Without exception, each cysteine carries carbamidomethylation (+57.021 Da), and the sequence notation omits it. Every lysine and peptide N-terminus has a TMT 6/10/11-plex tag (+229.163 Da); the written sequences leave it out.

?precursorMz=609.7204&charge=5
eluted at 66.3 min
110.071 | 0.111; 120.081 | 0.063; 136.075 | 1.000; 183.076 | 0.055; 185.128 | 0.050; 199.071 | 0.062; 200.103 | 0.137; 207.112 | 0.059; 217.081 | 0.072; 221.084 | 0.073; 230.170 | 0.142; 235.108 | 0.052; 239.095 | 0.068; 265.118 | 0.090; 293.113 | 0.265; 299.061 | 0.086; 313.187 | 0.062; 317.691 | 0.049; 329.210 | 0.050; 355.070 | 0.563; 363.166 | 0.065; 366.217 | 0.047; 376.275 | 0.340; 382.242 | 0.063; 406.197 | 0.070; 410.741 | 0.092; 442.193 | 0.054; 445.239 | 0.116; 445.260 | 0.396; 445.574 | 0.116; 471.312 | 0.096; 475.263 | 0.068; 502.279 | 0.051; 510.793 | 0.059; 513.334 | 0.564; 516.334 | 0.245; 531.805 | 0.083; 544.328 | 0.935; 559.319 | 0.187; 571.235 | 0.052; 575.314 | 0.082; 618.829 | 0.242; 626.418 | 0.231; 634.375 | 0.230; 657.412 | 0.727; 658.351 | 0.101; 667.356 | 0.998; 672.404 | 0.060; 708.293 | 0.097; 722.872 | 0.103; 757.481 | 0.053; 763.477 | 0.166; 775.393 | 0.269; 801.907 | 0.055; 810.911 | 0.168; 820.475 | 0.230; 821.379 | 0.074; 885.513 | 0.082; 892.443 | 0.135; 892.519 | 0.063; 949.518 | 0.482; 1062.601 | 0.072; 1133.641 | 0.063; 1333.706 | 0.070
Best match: TNVLYELAQYASEPSEQEHLHK, secure, 99%
Modified residues: only the fixed ones
Formula: C130[13C]8H212N32[15N]2O43
Error: -0.0 ppm
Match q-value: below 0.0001
From protein: NADPH--cytochrome P450 reductase (Por, P37040)
Location: 383-404
Order not shown by the fragments: T1-N2, S12-E13
Fragment assignments:
110.071 | 0.111 <H immonium>; 120.081 | 0.063 <n/a>; 136.075 | 1.000 <Y immonium>; 183.076 | 0.055 <n/a>; 185.128 | 0.050 <int. LA>; 199.071 | 0.062 <int. SE-H2O>; 200.103 | 0.137 <int. AQ>; 207.112 | 0.059 <int. YA-CO>; 217.081 | 0.072 <int. SE>; 221.084 | 0.073 <n/a>; 230.170 | 0.142 <intact tag>; 235.108 | 0.052 <int. YA>; 239.095 | 0.068 <n/a>; 265.118 | 0.090 <int. YE-CO>; 293.113 | 0.265 <int. YE>; 299.061 | 0.086 <n/a>; 313.187 | 0.062 <int. LAQ>; 317.691 | 0.049 <n/a>; 329.210 | 0.050 <n/a>; 355.070 | 0.563 <n/a>; 363.166 | 0.065 <int. AQY>; 366.217 | 0.047 <n/a>; 376.275 | 0.340 <y1>; 382.242 | 0.063 <y4(2+)>; 406.197 | 0.070 <int. LYE>; 410.741 | 0.092 <n/a>; 442.193 | 0.054 <int. PSEQ>; 445.239 | 0.116 <y9(3+)>; 445.260 | 0.396 <b2>; 445.574 | 0.116 <y9(3+) M+1>; 471.312 | 0.096 <n/a>; 475.263 | 0.068 <n/a>; 502.279 | 0.051 <y6-NH3(2+)>; 510.793 | 0.059 <y6(2+)>; 513.334 | 0.564 <y2>; 516.334 | 0.245 <a3>; 531.805 | 0.083 <n/a>; 544.328 | 0.935 <b3>; 559.319 | 0.187 <n/a>; 571.235 | 0.052 <int. PSEQE>; 575.314 | 0.082 <y7(2+)>; 618.829 | 0.242 <y8(2+)>; 626.418 | 0.231 <y3>; 634.375 | 0.230 <n/a>; 657.412 | 0.727 <b4>; 658.351 | 0.101 <y9-H2O(2+)>; 667.356 | 0.998 <y9(2+)>; 672.404 | 0.060 <n/a>; 708.293 | 0.097 <int. PSEQEH>; 722.872 | 0.103 <y10-H2O(2+)>; 757.481 | 0.053 <n/a>; 763.477 | 0.166 <y4>; 775.393 | 0.269 <y11(2+)>; 801.907 | 0.055 <y12-H2O(2+)>; 810.911 | 0.168 <y12(2+)>; 820.475 | 0.230 <b5>; 821.379 | 0.074 <n/a>; 885.513 | 0.082 <n/a>; 892.443 | 0.135 <y13(2+)>; 892.519 | 0.063 <y5>; 949.518 | 0.482 <b6>; 1062.601 | 0.072 <b7>; 1133.641 | 0.063 <b8>; 1333.706 | 0.070 <y9>

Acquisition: Organism(s): Mus musculus. Recorded for this sample: strain: C57BL/6N; sex: male and female mixed in TMT set. Digestion was done with trypsin. Spectra from Orbitrap Exploris 240, fragmentation method HCD.